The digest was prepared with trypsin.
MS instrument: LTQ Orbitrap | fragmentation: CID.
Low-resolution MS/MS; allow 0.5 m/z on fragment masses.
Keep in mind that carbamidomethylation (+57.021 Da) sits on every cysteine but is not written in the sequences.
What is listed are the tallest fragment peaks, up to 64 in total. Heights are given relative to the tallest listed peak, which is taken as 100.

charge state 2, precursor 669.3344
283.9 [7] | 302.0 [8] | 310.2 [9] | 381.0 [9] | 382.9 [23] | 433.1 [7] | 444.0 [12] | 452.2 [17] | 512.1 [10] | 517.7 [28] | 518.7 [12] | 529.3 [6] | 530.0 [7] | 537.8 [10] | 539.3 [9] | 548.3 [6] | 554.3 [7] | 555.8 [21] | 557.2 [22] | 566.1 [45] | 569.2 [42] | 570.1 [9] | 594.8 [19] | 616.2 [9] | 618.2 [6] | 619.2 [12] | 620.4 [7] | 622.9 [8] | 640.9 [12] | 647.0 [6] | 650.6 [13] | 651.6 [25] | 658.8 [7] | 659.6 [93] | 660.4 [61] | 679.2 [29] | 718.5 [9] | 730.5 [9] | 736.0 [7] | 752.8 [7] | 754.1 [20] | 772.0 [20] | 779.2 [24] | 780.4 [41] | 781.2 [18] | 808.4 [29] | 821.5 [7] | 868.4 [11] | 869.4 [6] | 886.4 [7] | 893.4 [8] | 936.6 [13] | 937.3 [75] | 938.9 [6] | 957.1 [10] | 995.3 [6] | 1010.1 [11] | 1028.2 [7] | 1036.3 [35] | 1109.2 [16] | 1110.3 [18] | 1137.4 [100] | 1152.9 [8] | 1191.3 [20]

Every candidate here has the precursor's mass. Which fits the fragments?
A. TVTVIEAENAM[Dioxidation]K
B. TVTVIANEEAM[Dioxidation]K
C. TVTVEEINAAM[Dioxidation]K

Answer: C

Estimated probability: 90%
Peak labels: 310.2 [y_2], 381.0 [y_3], 452.2 [y_4], 566.1 [y_5], 679.2 [y_6], 808.4 [y_7], 937.3 [y_8], 1036.3 [y_9], 1137.4 [y_10], 569.2 [y_10++], 302.0 [b_3], 530.0 [b_5], 886.4 [b_8], 1191.3 [b_11], 283.9 [b_3-H2O], 382.9 [b_4-H2O], 512.1 [b_5-H2O], 868.4 [b_8-H2O]